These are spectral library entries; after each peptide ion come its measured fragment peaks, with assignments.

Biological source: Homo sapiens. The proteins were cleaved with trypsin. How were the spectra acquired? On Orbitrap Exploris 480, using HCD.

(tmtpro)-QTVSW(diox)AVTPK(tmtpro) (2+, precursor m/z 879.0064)
pico m/z 110.071, int. 12
pico m/z 118.835, int. 7
pico m/z 120.081, int. 13
pico m/z 120.783, int. 7
pico m/z 136.075, int. 9
pico m/z 138.055, int. 49
pico m/z 143.081, int. 15
pico m/z 155.081, int. 22
pico m/z 161.802, int. 9
pico m/z 168.065, int. 11
pico m/z 171.076, int. 31
pico m/z 175.119, int. 33
pico m/z 185.379, int. 7
pico m/z 186.076, int. 10
pico m/z 190.026, int. 7
pico m/z 195.548, int. 7
pico m/z 204.086, int. 20
pico m/z 226.118, int. 15
pico m/z 230.170, int. 51
pico m/z 233.180, int. 12
pico m/z 242.113, int. 10
pico m/z 249.528, int. 8
pico m/z 257.590, int. 9
pico m/z 281.148, int. 9
pico m/z 283.799, int. 8
pico m/z 287.974, int. 7
pico m/z 305.214, int. 25 whole tag
pico m/z 323.225, int. 26
pico m/z 362.235, int. 13
pico m/z 366.139, int. 8
pico m/z 388.287, int. 12
pico m/z 433.272, int. 26 b1
pico m/z 451.319, int. 31 y1
pico m/z 455.081, int. 9
pico m/z 534.320, int. 16 b2
pico m/z 548.371, int. 100 y2
pico m/z 605.395, int. 10 a3
pico m/z 607.810, int. 9
pico m/z 615.375, int. 8 b3-H2O
pico m/z 633.388, int. 29 b3
pico m/z 649.419, int. 36 y3
pico m/z 672.711, int. 8
pico m/z 716.368, int. 8
pico m/z 720.418, int. 42 b4
pico m/z 748.487, int. 11 y4
pico m/z 780.365, int. 11
pico m/z 789.906, int. 13
pico m/z 819.526, int. 20 y5
pico m/z 869.997, int. 14 p-H2O^2+
pico m/z 920.479, int. 19 b5-H2O
pico m/z 938.488, int. 30 b5
pico m/z 983.834, int. 8
pico m/z 1009.526, int. 27 b6
pico m/z 1108.594, int. 24 b7
pico m/z 1114.951, int. 10
pico m/z 1125.251, int. 8
pico m/z 1132.506, int. 9
pico m/z 1209.648, int. 21 b8
pico m/z 1448.767, int. 10
pico m/z 1601.880, int. 15
Estimated confidence: 0.90

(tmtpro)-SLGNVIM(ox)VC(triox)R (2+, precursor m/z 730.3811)
pico m/z 110.071, int. 5
pico m/z 112.075, int. 3
pico m/z 112.087, int. 2 Imm-R-NH3
pico m/z 116.070, int. 3
pico m/z 120.080, int. 8
pico m/z 136.075, int. 5
pico m/z 158.092, int. 4 y1-NH3
pico m/z 159.091, int. 2
pico m/z 169.133, int. 1
pico m/z 175.119, int. 100 y1
pico m/z 221.128, int. 2
pico m/z 229.129, int. 2
pico m/z 230.170, int. 8
pico m/z 232.177, int. 2
pico m/z 233.180, int. 3
pico m/z 244.140, int. 3
pico m/z 288.203, int. 1
pico m/z 305.214, int. 8 whole tag
pico m/z 323.225, int. 5
pico m/z 326.112, int. 52 y2
pico m/z 326.129, int. 2
pico m/z 336.097, int. 2
pico m/z 343.208, int. 4
pico m/z 364.251, int. 1 a1
pico m/z 376.251, int. 1
pico m/z 388.288, int. 2
pico m/z 392.246, int. 9 b1
pico m/z 425.180, int. 15 y3
pico m/z 435.165, int. 2
pico m/z 440.282, int. 2
pico m/z 451.319, int. 8
pico m/z 477.334, int. 2 a2
pico m/z 487.320, int. 1 b2-H2O
pico m/z 505.329, int. 6 b2
pico m/z 508.217, int. 13 y4-CH4SO
pico m/z 562.350, int. 4 b3
pico m/z 564.401, int. 2
pico m/z 572.216, int. 9 y4
pico m/z 579.378, int. 1
pico m/z 588.334, int. 1
pico m/z 621.300, int. 6 y5-CH4SO
pico m/z 632.356, int. 1
pico m/z 634.408, int. 6
pico m/z 648.399, int. 5 a4
pico m/z 657.395, int. 6
pico m/z 675.394, int. 1
pico m/z 676.393, int. 26 b4
pico m/z 685.300, int. 2 y5
pico m/z 689.394, int. 2
pico m/z 708.383, int. 3
pico m/z 747.467, int. 14 a5
pico m/z 775.461, int. 32 b5
pico m/z 860.550, int. 5 a6
pico m/z 888.545, int. 19 b6
pico m/z 971.582, int. 11 b7-CH4SO
pico m/z 1035.579, int. 10 b7
pico m/z 1042.651, int. 1
pico m/z 1070.649, int. 4 b8-CH4SO
pico m/z 1106.655, int. 1 a8
pico m/z 1134.652, int. 4 b8
pico m/z 1158.668, int. 2
pico m/z 1177.694, int. 1
pico m/z 1203.668, int. 2
pico m/z 1257.630, int. 1
Estimated confidence: 0.90